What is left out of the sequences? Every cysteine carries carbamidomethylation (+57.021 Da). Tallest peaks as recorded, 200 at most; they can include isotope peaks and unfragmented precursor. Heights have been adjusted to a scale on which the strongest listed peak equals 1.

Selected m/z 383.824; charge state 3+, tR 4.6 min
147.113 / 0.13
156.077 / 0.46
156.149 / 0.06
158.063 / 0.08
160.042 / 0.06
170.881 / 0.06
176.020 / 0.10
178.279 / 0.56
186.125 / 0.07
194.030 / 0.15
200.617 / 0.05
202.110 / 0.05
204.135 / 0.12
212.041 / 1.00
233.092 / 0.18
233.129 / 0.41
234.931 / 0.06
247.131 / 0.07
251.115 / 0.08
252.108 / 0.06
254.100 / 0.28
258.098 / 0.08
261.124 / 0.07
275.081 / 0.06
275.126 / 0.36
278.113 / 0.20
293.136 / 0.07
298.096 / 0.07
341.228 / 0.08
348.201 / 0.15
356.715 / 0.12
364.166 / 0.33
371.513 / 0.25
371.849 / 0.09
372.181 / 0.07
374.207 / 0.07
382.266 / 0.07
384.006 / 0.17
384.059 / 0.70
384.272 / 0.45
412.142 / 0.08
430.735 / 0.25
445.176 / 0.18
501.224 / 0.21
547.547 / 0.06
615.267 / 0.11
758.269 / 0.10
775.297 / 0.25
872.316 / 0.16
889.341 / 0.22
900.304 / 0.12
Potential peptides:
- PYNCNHCGK: 99%
Chemical formula: C46H68N16O15S2
Monoisotopic mass: 1148.4491 Da
Bond coverage: 7 of 8
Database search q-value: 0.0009
Peak assignments: [(147.113, "y1"), (204.135, "y2"), (364.166, "y3"), (501.224, "y4"), (251.115, "y4++"), (615.267, "y5"), (775.297, "y6"), (889.341, "y7"), (445.176, "y7++"), (261.124, "b2"), (186.125, "y2-H2O"), (758.269, "y6-NH3"), (872.316, "y7-NH3"), (233.129, "a2"), (412.142, "internal CNH")]

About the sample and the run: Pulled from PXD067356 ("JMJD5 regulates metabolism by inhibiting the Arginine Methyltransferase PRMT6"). The study covers Homo sapiens and Mus musculus. Experimental condition: genotype: JMJD5 wild type. Cleaved with trypsin. Acquisition: HCD on Orbitrap Fusion Lumos.